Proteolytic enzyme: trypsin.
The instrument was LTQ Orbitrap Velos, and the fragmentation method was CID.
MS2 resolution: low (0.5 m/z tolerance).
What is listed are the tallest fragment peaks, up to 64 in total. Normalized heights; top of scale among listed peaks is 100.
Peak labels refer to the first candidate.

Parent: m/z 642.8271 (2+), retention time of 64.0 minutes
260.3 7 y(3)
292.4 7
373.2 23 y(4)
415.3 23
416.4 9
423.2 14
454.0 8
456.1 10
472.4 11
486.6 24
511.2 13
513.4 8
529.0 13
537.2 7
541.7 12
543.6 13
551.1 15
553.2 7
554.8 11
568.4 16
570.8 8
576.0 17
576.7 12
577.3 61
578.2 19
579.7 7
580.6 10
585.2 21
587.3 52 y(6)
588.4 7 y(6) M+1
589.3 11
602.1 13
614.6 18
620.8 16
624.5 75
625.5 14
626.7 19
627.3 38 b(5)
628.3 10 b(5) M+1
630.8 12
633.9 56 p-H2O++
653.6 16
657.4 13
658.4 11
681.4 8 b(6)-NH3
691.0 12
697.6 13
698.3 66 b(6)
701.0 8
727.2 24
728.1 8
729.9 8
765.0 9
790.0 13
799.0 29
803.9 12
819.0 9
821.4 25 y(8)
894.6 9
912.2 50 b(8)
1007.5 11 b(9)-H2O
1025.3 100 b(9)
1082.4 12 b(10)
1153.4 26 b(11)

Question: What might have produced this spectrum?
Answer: DGYQYATILGAL (99%)

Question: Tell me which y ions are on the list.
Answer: y3, y4, y6 and y8.

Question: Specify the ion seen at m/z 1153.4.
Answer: For m/z 1153.4, the assignment is b(11): the first 11 residues (DGYQYATILGA), charge 1+.